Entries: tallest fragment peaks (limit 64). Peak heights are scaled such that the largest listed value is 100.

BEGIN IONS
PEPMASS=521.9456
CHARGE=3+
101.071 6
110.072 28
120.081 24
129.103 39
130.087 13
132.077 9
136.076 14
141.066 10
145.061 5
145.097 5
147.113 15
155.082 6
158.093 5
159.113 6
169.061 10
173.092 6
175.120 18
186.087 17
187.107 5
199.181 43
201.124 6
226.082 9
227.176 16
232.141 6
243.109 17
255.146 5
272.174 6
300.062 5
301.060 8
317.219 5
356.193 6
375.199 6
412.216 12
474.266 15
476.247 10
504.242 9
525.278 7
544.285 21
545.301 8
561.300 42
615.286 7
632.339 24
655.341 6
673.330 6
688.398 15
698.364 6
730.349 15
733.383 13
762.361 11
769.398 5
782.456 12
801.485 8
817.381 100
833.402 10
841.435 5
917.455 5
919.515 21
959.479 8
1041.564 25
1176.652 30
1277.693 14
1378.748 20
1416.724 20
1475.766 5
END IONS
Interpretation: ANTTSGIHSHIQGLK
Assignment confidence: confident, 99%
Modified residues: none; Precursor error: -1.0 ppm; Cleavages seen: 7 of 14; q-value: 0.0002; Protein match: Transmembrane protein (Tb08.10J17.30, Q581D5); Protein positions: 92-106; Measured neutral mass: 1562.815 Da; Order not shown by the fragments: A1-N2, S5-I7, S9-Q12, G13-L14
Assigned peaks:
m/z 101.071: immonium Q
m/z 110.072: immonium H
m/z 129.103: y1-H2O
m/z 130.087: y1-NH3
m/z 147.113: y1
m/z 158.093: a2
m/z 159.113: y3++
m/z 169.061: b2-NH3
m/z 186.087: b2
m/z 317.219: y3
m/z 782.456: y7
m/z 919.515: y8
m/z 1176.652: y11
m/z 1277.693: y12
m/z 1378.748: y13
m/z 1475.766: y14-NH3

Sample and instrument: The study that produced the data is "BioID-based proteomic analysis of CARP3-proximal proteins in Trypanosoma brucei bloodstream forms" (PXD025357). organism=Trypanosoma brucei. Experimental condition: material: cells; time: bloodstream form. Digestion enzyme: trypsin. Instrument for these spectra: Q Exactive. Note that fragments of known charge are reported as if singly charged.